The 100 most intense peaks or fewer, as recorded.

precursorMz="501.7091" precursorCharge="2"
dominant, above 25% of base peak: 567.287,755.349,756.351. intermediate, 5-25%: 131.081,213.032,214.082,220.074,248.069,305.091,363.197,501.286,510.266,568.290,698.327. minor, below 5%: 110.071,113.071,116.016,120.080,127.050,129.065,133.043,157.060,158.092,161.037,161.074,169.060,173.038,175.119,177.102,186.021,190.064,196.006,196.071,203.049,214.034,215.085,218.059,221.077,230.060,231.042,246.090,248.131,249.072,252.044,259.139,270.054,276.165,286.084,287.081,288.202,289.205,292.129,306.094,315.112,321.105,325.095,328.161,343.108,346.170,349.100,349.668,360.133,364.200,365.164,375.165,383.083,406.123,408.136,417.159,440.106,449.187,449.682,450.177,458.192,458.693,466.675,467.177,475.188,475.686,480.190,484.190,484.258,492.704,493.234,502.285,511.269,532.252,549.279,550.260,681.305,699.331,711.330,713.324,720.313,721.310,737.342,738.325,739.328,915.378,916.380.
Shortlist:
1. SC[Carbamidomethyl]GMGFSTR | 0.99
Formula: C39H63N13O14S2; Explained intensity: 78%; Backbone bonds with an ion: 8 of 8; Measured neutral mass: 1001.404 Da
Assigned peaks: y1 at 175.12 | y2 at 276.17 | y3 at 363.20 | y4 at 510.27 | y5 at 567.29 | y6 at 698.33 | y6²⁺ at 349.67 | y7 at 755.35 | y8 at 915.38 | y8²⁺ at 458.19 | b2 at 248.07 | b3 at 305.09 | y1-NH3 at 158.09 | y2-NH3 at 259.14 | y3-NH3 at 346.17 | y4-NH3 at 493.23 | y5-H2O at 549.28 | y5-NH3 at 550.26 | y6-NH3 at 681.31 | y7-H2O at 737.34 | y7-NH3 at 738.33 | y8-H2O²⁺ at 449.19 | y8-NH3²⁺ at 449.68 | b2-H2O at 230.06 | b3-H2O at 287.08 | a2 at 220.07 | precursor-H2O²⁺ at 492.70 | internal-C[Carbamidomethyl]G-CO at 190.06 | internal-C[Carbamidomethyl]G at 218.06 | internal-GMG at 246.09 | internal-GFS at 292.13 | internal-C[Carbamidomethyl]GM at 349.10 | internal-C[Carbamidomethyl]GMG at 406.12 | immonium F at 120.08 | immonium C(cam) at 133.04 | a2 isotope at 221.08 | b2 isotope at 249.07 | b3 isotope at 306.09 | y3 isotope at 364.20 | y8²⁺ isotope at 458.69 | y4 isotope at 511.27 | y5 isotope at 568.29 | y6 isotope at 699.33 | y7-NH3 isotope at 739.33 | y7 isotope at 756.35 | y8 isotope at 916.38

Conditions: Experimental condition: run type: standard. The data were collected using HCD fragmentation. Sample: chemically synthesised peptides.